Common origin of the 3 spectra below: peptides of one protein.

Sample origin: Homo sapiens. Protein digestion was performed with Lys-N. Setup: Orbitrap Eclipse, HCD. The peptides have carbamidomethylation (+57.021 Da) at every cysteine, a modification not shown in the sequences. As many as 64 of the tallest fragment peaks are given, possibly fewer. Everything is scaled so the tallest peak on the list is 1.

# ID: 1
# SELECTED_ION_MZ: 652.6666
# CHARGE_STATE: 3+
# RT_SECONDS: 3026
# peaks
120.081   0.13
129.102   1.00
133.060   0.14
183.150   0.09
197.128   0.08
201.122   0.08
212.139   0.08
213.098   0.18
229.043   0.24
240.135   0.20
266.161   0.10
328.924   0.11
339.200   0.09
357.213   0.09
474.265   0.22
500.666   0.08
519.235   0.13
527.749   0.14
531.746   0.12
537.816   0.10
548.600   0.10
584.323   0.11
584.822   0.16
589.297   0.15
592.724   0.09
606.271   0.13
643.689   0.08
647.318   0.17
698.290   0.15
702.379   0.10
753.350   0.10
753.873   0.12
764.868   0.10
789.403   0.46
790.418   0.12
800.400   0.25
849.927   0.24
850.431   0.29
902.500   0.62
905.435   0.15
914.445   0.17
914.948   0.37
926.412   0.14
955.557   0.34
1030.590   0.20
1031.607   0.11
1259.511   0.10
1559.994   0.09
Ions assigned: {"y4": 474.265, "y5 +D": 589.297, "y6 +L": 702.379, "y7 +S": 789.403, "y8 +L": 902.500, "y9 +K": 1030.590, "y10(2+) +H": 584.323, "y13(2+) +MDD": 764.868, "y14(2+) +A": 800.400, "y15(2+) +V": 849.927, "y16(2+) +E": 914.445, "b3 +KEV": 357.213, "b8": 926.412, "b9(2+) +K": 527.749, "y16-H2O(2+)": 905.435, "b2-H2O": 240.135, "b3-H2O": 339.200, "b9-NH3(2+)": 519.235, "internal LS": 201.122, "internal HK": 266.161, "y15(2+) iso1": 850.431, "y16(2+) iso1": 914.948}
Peptide candidates:
  KEVAMDDHKLSLDELGR | almost certain

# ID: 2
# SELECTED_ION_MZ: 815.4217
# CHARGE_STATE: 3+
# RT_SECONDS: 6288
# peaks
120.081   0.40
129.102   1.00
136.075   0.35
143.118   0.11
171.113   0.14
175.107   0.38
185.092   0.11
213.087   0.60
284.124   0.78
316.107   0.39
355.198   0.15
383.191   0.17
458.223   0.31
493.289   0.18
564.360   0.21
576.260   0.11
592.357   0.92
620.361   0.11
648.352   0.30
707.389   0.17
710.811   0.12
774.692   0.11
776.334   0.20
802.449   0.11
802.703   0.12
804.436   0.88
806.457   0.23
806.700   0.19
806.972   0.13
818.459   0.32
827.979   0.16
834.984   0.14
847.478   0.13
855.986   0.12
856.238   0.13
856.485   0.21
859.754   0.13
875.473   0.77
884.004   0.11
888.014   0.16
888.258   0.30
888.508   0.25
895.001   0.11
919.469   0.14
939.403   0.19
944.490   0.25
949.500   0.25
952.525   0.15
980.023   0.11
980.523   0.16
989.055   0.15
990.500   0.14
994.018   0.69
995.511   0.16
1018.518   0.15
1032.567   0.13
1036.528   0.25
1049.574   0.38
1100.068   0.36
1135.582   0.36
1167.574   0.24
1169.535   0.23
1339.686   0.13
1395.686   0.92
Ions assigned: {"y2 +VG": 175.107, "y5 +PDA": 458.223, "y10": 952.525, "y11 +P": 1049.574, "b5": 648.352, "b7 +GL": 818.459, "b8 +M": 949.500, "b9 +S": 1036.528, "b10 +M": 1167.574, "b12 +ID": 1395.686, "b17(2+)": 944.490, "b18(2+) +V": 994.018, "b20(2+) +PD": 1100.068, "b21(2+) +A": 1135.582, "b9-H2O": 1018.518, "a5": 620.361, "internal PDA": 284.124, "internal AVPD": 383.191, "internal PPRAA": 493.289, "internal PPRAAV": 592.357, "imm F": 120.081}
Peptide candidates:
  KLCFVGLMSMIDPPRAAVPDAVG | almost certain

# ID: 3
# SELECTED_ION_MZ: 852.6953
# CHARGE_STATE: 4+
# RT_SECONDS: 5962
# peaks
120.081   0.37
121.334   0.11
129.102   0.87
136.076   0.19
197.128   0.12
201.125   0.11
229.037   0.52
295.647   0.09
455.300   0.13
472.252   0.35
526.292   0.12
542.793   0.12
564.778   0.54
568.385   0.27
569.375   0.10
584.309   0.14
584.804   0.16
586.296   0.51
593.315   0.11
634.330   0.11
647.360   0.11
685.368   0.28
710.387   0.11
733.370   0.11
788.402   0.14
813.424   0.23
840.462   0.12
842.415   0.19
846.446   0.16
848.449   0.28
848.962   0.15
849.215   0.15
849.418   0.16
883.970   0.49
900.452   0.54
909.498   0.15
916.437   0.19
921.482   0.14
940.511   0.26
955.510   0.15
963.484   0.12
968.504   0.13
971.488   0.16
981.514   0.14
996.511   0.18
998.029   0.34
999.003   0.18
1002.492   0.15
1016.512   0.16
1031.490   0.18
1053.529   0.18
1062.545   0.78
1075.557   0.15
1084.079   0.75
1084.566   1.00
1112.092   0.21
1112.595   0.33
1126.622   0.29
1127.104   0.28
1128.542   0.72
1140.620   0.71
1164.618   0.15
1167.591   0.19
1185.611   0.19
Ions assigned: {"y4": 472.252, "y5 +N": 586.296, "y6 +V": 685.368, "y7 +Q": 813.424, "y8 +S": 900.452, "y9 +M": 1031.490, "y10 +P": 1128.542, "y10(2+)": 564.778, "y15(2+)": 848.449, "y16(2+) +A": 883.970, "y17(2+) +I": 940.511, "y18(2+) +D": 998.029, "y19(2+) +E": 1062.545, "y20(2+) +V": 1112.092, "b5": 455.300, "b6 +I": 568.385, "b10": 955.510, "b11 +E": 1084.566, "b11(2+)": 542.793, "b12 +T": 1185.611, "b12(2+)": 593.315, "b21(2+)": 1084.079, "b22(2+) +I": 1140.620, "y19-H2O(2+)": 1053.529, "b12-H2O": 1167.591, "b12-H2O(2+)": 584.309, "b12-NH3(2+)": 584.804, "b13-NH3(2+)": 634.330, "b21-NH3(2+)": 1075.557, "internal IS": 201.125, "y20(2+) iso1": 1112.595}
Peptide candidates:
  KGVGIISEGNETVEDIAARLNIPMSQVNPREA | almost certain

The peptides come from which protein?
Sodium/potassium-transporting ATPase subunit alpha-2 (ATP1A2, P50993).

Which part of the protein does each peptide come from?
KEVAMDDHKLSLDELGR (35-51), KLCFVGLMSMIDPPRAAVPDAVG (579-601), KGVGIISEGNETVEDIAARLNIPMSQVNPREA (626-657).

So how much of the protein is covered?
72 of 1020 residues, which is 7%.